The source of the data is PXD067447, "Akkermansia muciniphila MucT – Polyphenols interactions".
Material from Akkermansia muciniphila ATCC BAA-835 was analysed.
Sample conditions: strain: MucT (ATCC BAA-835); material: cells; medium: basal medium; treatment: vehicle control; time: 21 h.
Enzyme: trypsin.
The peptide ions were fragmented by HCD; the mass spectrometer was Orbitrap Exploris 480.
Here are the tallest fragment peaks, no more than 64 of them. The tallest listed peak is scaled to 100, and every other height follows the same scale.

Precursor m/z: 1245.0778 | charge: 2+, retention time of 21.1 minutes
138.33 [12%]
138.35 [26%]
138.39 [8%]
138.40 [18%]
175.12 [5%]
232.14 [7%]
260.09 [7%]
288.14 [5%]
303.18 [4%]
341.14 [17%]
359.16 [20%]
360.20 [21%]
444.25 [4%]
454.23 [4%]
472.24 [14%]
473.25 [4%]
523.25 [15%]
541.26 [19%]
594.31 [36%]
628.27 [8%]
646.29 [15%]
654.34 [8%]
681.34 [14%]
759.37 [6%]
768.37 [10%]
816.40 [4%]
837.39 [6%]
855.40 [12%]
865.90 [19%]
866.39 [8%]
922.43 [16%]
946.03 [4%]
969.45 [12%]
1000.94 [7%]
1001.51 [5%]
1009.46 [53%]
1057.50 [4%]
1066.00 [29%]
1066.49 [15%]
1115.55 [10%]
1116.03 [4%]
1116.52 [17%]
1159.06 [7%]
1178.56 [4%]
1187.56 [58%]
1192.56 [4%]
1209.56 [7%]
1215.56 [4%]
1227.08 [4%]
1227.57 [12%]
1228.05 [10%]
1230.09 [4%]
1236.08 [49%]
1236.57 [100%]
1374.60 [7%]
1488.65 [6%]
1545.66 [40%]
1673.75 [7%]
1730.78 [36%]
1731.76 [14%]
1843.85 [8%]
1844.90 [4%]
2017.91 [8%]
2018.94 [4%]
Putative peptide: DGSVIC[+71.0371]IGKGNEEFNSSSPHGAGR
Confidence: highly likely, 90%
Lower-ranked matches: none
Molecular formula: C102H161N33O38S
Bonds covered: 21 of 23
From protein: 3'-phosphate/5'-hydroxy nucleic acid ligase (Amuc_0909, B2UQK6)
Protein positions: 278-301
Observed mass: 2488.141 Da
Stretches of unproven order: P19-H20
Peak labels:
ion	m/z
prec-17^2+	1236.57
y23^2+	1187.56
y19^2+	1009.46
prec-18^2+	1236.08
y15	1545.66
y6	594.31
y17	1730.78
y20^2+	1066.00
y4	360.20
b4	359.16
y17^2+	865.90
b4-18	341.14
y11	1116.52
y18^2+	922.43
b6	646.29
y7	681.34
b5	472.24
y9	855.40
y10	969.45
b12-17	1227.57
b11	1115.55
y8	768.37
y18	1843.85
b6-18	628.27
y19	2017.91
y13	1374.60
y2	232.14
y19-17^2+	1000.94
y16	1673.75
y22^2+	1159.06
b3	260.09
b7	759.37
y16^2+	837.39
y14	1488.65
b10	1001.51
IC[+71.0371] internal	288.14
y1	175.12
y20-17^2+	1057.50
y23-18^2+	1178.56
C[+71.0371]IGK internal	473.25
a5	444.25
y3	303.18
b8	816.40
b5-18	454.23